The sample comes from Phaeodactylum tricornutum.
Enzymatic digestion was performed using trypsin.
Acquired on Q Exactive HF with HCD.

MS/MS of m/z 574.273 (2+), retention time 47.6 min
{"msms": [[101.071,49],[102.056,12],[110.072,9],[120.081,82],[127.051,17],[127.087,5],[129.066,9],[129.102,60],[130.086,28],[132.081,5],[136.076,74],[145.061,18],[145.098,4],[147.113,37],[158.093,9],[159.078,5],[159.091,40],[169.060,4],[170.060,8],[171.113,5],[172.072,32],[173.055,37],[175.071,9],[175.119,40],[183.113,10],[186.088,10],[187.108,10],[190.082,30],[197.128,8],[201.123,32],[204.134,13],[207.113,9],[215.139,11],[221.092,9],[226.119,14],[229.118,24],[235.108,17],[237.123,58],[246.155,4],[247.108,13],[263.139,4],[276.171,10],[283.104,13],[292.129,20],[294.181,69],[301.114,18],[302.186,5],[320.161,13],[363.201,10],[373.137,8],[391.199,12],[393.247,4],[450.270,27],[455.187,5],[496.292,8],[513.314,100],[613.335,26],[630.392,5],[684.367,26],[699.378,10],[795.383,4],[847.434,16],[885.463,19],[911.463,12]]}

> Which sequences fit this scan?
1. DGQYAYGVFK: very strong

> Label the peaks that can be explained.
m/z 147.11: y1
m/z 294.18: y2
m/z 393.25: y3
m/z 450.27: y4
m/z 613.34: y5
m/z 684.37: y6
m/z 847.43: y7
m/z 173.06: b2
m/z 301.11: b3
m/z 129.10: y1-H2O
m/z 130.09: y1-NH3
m/z 276.17: y2-H2O
m/z 283.10: b3-H2O
m/z 145.06: a2
m/z 292.13: internal-AYG
m/z 320.16: internal-YGV
m/z 391.20: internal-AYGV
m/z 101.07: immonium Q
m/z 120.08: immonium F
m/z 136.08: immonium Y